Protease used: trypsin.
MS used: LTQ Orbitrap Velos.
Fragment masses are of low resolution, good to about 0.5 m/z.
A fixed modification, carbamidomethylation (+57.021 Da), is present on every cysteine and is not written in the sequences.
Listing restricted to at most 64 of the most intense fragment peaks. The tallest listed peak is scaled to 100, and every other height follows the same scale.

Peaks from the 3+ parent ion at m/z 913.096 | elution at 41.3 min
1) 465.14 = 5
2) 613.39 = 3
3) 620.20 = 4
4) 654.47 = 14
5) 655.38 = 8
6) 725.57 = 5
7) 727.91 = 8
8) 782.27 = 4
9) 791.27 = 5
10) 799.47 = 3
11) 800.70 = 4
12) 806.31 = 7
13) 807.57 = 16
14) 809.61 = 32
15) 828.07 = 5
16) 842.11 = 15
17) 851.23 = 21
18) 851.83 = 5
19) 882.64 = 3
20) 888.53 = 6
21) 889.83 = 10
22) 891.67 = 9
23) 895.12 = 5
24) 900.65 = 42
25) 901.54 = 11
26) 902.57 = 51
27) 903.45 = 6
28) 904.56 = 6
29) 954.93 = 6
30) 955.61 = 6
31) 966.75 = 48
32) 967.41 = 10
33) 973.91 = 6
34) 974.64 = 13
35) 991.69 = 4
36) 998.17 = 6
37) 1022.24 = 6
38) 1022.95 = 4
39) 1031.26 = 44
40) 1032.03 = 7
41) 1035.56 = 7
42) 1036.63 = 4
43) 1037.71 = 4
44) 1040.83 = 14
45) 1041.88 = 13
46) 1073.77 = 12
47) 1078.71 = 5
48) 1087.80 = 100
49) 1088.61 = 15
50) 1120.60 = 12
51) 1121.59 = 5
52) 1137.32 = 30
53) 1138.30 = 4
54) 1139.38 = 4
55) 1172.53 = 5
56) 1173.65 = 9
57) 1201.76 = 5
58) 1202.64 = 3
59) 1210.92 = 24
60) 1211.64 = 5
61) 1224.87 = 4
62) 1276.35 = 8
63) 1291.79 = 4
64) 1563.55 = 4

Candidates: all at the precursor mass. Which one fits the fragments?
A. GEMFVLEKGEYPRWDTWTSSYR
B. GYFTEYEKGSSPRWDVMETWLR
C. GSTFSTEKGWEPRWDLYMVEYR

Chosen: A (GEMFVLEKGEYPRWDTWTSSYR). Tally of matched b and y ions: 17 for A, 1 for B and 7 for C.

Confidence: very high, 99%
Assignments: 465.14 [b4+], 613.39 [y5+], 727.91 [y11++], 782.27 [y6-NH3+], 799.47 [y6+], 806.31 [b7+], 807.57 [y19+++], 809.61 [y12++], 851.23 [y20+++], 900.65 [y7+], 901.54 [y7+ isotope], 902.57 [y14++], 966.75 [y15++], 1031.26 [y16++], 1087.80 [y17++], 1120.60 [b10+], 1121.59 [b10+ isotope], 1137.32 [y18++], 1210.92 [y19++], 1276.35 [y20++]